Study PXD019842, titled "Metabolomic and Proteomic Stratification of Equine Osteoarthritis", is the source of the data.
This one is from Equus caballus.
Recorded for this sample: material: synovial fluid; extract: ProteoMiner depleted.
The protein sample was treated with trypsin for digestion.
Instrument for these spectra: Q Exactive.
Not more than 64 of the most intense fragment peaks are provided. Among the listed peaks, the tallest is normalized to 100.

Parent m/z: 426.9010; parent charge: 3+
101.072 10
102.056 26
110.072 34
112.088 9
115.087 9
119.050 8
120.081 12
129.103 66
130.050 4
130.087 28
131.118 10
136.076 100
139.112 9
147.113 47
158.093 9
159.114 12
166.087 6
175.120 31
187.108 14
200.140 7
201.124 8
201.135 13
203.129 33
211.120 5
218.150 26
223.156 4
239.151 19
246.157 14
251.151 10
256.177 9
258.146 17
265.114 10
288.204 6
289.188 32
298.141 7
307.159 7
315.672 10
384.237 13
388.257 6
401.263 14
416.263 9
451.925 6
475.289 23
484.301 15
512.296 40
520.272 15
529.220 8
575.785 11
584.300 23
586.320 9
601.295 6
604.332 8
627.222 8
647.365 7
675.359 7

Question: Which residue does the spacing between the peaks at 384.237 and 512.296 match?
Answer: Delta = 128.059; match: glutamine (Q) (residue mass 128.059).

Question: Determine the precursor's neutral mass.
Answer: 1277.681 Da, where the mass equals 3 times (m/z − 1.00728).

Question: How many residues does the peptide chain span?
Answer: It contains 11 residues.

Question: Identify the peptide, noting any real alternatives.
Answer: VRQQYESVAAK
Conf.: 0.99

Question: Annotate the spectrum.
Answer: y1 at 147.113 | y2 at 218.150 | y3 at 289.188 | y4 at 388.257 | y5 at 475.289 | y6 at 604.332 | b2 at 256.177 | b3 at 384.237 | b4 at 512.296 | b5 at 675.359 | y1-H2O at 129.103 | y1-NH3 at 130.087 | y2-H2O at 200.140 | y2-NH3 at 201.124 | y6-H2O at 586.320 | b2-NH3 at 239.151 | a4 at 484.301 | a5 at 647.365 | int. SV-CO at 159.114 | int. SV at 187.108 | int. SVA at 258.146 | imm Q at 101.072 | imm E at 102.056 | imm R-NH3 at 112.088 | imm Y at 136.076

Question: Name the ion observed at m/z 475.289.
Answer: Identity of m/z 475.289: y5 - the last 5 residues (SVAAK), charge 1+.

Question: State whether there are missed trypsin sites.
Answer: 1, namely after R2.

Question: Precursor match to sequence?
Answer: Computed m/z 426.8982, giving +6.5 ppm error.

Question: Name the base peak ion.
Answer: m/z 136.076: imm Y, the immonium ion of tyrosine.